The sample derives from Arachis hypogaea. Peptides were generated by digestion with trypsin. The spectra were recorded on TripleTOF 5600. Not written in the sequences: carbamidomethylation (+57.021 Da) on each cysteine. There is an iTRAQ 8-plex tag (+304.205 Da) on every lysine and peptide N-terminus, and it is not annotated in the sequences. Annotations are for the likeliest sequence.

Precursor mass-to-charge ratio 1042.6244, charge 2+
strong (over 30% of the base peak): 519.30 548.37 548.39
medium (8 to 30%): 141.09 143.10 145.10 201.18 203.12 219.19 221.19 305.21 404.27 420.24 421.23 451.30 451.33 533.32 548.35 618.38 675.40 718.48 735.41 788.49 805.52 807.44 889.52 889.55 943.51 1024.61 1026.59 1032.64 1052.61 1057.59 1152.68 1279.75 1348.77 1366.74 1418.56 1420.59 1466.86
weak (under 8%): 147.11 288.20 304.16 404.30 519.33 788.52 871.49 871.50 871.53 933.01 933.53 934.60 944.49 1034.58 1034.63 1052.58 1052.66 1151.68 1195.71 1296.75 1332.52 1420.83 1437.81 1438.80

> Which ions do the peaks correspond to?
451.33,y(1) +K
548.37,y(2) +P
718.48,y(4) +AV
805.52,y(5) +S
1032.64,y(7) +VQ
1195.71,y(8) +Y
1296.75,y(9) +T
1466.86,y(11) +GL
519.30,b(2) +VD
618.38,b(3) +V
675.40,b(4) +G
788.49,b(5) +L
889.52,b(6) +T
1052.58,b(7) +Y
1151.68,b(8) +V
1279.75,b(9) +Q
1366.74,b(10) +S
1437.81,b(11) +A
871.53,b(6)-H2O
1034.58,b(7)-H2O
1348.77,b(10)-H2O
1024.61,a(7)

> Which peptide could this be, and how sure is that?
VDVGLTYVQSAVPK
ID confidence: secure, 99%

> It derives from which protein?
Pectin acetylesterase (Ahy_A01g003776, A0A445ETU5), residues 93 to 106; the same sequence is also encoded elsewhere (other genes: 1).